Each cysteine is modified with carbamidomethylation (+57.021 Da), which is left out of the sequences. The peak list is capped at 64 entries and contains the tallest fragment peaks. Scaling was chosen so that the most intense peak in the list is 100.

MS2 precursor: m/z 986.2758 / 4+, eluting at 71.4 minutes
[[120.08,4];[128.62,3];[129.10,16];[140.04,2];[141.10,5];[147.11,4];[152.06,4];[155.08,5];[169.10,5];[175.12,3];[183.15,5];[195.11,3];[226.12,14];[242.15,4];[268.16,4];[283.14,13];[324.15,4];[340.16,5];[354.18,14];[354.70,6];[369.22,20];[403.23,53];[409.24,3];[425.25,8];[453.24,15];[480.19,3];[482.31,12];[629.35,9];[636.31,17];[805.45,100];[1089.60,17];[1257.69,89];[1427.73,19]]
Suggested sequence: KPGILGDS(ph)PLGALQPGAQPANPLLGELPAGGGLPPELPPR, tentative
Marked peaks:
[[120.08,4] <unassigned>;[128.62,3] <unassigned>;[129.10,16] <unassigned>;[140.04,2] <unassigned>;[141.10,5] <internal PA-CO>;[147.11,4] <unassigned>;[152.06,4] <unassigned>;[155.08,5] <internal PG>;[169.10,5] <internal PA>;[175.12,3] <y_1>;[183.15,5] <unassigned>;[195.11,3] <internal PP>;[226.12,14] <internal QP>;[242.15,4] <internal LQ>;[268.16,4] <internal PGI>;[283.14,13] <internal QPG>;[324.15,4] <unassigned>;[340.16,5] <internal PAGGG>;[354.18,14] <internal QPGA>;[354.70,6] <y_6++>;[369.22,20] <y_3>;[403.23,53] <y_7++>;[409.24,3] <unassigned>;[425.25,8] <unassigned>;[453.24,15] <internal PAGGGL>;[480.19,3] <unassigned>;[482.31,12] <y_4>;[629.35,9] <y_13++>;[636.31,17] <unassigned>;[805.45,100] <y_7>;[1089.60,17] <y_11>;[1257.69,89] <y_13>;[1427.73,19] <b_14>]

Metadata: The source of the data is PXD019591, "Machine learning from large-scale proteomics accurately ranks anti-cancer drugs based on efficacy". Organism of origin: Homo sapiens. The enzyme used for digestion was trypsin. Acquisition was done on Q Exactive Plus.